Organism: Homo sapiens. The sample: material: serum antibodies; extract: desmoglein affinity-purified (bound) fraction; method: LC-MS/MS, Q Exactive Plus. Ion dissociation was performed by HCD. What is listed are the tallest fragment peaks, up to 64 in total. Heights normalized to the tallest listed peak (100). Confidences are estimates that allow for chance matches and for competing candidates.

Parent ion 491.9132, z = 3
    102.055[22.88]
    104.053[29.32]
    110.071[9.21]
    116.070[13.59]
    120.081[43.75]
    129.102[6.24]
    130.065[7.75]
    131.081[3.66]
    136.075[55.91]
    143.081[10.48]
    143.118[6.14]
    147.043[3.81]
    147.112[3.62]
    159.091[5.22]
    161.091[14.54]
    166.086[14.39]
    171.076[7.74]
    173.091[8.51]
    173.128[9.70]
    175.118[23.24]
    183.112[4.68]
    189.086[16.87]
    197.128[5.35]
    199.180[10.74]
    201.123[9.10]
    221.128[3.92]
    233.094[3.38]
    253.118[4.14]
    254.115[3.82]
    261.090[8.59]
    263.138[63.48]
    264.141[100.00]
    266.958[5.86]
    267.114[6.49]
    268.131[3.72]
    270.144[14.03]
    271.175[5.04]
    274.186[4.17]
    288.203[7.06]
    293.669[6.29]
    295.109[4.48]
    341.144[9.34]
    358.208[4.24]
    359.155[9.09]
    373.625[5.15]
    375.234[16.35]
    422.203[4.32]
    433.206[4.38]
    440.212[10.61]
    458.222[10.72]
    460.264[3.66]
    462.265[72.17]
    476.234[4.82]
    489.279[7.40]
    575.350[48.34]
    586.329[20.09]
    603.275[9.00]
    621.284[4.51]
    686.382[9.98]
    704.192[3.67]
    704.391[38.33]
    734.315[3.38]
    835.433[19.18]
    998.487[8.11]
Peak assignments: y1 +R (175.12) | y2 +L (288.20) | y3 +S (375.23) | y4 +S (462.27) | y5 +L (575.35) | y6 +E (704.39) | y7 +M (835.43) | y8 +Y (998.49) | b2 +ST (189.09) | b5 +STV (476.23) | y2-NH3 (271.18) | y3-NH3 (358.21) | y6-H2O (686.38) | b2-H2O (171.08) | b4-H2O (359.16) | b5-H2O (458.22) | b6-H2O (621.28) | a2 (161.09) | int. TV-CO (173.13) | int. TV-H2O (183.11) | int. TV (201.12) | int. ME-CO (233.09) | int. ME (261.09) | int. VY (263.14) | int. YM-CO (267.11) | int. YM (295.11) | imm. E (102.06) | imm. M (104.05) | imm. Y (136.08)
Possible peptides:
1) STSTVYMELSSLR (prob. 99%)
Formula: C62H104N16O23S
Theoretical neutral mass: 1472.7181 Da
Protein: Immunoglobulin heavy variable 1-46 (IGHV1-46, P01743)
Taxon: Homo sapiens
Observed mass: 1472.718 Da